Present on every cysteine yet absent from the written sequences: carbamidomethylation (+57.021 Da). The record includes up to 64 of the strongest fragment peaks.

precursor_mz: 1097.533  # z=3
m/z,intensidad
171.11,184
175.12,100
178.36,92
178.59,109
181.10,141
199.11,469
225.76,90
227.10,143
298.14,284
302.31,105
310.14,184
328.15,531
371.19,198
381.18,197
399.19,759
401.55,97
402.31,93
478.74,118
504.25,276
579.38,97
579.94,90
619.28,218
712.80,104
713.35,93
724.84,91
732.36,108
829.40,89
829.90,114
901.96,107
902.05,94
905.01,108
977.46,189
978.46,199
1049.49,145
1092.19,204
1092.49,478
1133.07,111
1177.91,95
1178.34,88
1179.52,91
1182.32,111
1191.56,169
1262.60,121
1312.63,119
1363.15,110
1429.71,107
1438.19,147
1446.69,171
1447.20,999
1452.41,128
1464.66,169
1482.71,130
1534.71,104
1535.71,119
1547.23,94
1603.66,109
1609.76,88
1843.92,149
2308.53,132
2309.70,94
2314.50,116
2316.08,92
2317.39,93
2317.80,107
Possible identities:
  TPEAPATTEEPVHSPIVASNAVDSSAIDQSNR (90%)
Calculated monoisotopic mass: 3289.5699 Da; Share of listed intensity explained: 54%; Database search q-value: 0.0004; From protein: Protein involved in Snf1 protein kinase complex assembly (A0A0F7SNU6); Organism: Phaffia rhodozyma; Observed mass: 3289.577 Da; Residues whose order the peaks leave open: T1-P2, P5-S14, P15-I16, A18-N20, S24-A26, Q29-N31
Identified fragments:
  171.11 a2
  175.12 y1
  181.10 b2-H2O
  199.11 b2
  227.10 int. PE
  298.14 int. PEA
  310.14 y5²⁺
  328.15 b3
  371.19 a4
  381.18 b4-H2O
  399.19 b4
  504.25 y4
  619.28 y5
  732.36 y6
  829.40 b16²⁺
  829.90 b16²⁺ isotope
  977.46 y9
  978.46 y9 isotope
  1092.49 y10
  1191.56 y11
  1262.60 y12
  1438.19 y28-NH3²⁺
  1446.69 y28²⁺
  1534.71 y15
  1535.71 y15 isotope
  1843.92 y18

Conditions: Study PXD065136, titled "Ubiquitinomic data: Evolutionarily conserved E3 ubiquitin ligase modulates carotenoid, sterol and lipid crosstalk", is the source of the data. Sample species: Phaffia rhodozyma. Sample conditions: strain: CBS 6938; genotype: wild type; material: cells; time: 12 h culture; extract: K-ε-GG ubiquitin remnant peptide enrichment. The digestion used trypsin. Which instrument and fragmentation? Q Exactive HF-X and HCD.